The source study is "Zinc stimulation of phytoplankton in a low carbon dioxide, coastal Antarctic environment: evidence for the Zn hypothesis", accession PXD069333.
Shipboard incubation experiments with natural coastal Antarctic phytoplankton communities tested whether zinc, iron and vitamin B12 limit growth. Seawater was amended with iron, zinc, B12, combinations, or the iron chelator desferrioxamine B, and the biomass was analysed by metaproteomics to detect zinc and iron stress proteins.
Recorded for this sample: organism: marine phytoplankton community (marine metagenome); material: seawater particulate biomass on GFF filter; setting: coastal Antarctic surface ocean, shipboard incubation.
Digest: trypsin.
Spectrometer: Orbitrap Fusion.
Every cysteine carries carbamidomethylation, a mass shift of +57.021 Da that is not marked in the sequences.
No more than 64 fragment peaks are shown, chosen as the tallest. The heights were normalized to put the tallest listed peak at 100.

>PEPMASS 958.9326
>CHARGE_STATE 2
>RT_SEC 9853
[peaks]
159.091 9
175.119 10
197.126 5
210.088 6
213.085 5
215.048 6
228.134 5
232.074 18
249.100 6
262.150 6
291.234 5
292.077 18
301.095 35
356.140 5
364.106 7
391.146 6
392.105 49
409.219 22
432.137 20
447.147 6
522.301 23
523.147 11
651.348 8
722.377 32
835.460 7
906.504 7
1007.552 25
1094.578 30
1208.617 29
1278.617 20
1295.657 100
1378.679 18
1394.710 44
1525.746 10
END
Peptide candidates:
#1 ACCMISNSTAIAEVFSR - 0.85
#2 another sequence or form - 0.15
Mods: only the fixed ones
Chemical formula: C78H129N23O27S3
Mass error: -4.4 ppm
Bonds covered: 6 of 16
Observed mass: 1915.851 Da
Residues whose order the peaks leave open: A1-C2, I5-V14
Peak labels: y1+ at 175.119, b2+ at 232.074, y2+ at 262.150, a3+ at 364.106, b3+ at 392.105, y3+ at 409.219, b4+ at 523.147, y13+ at 1394.710, y14+ at 1525.746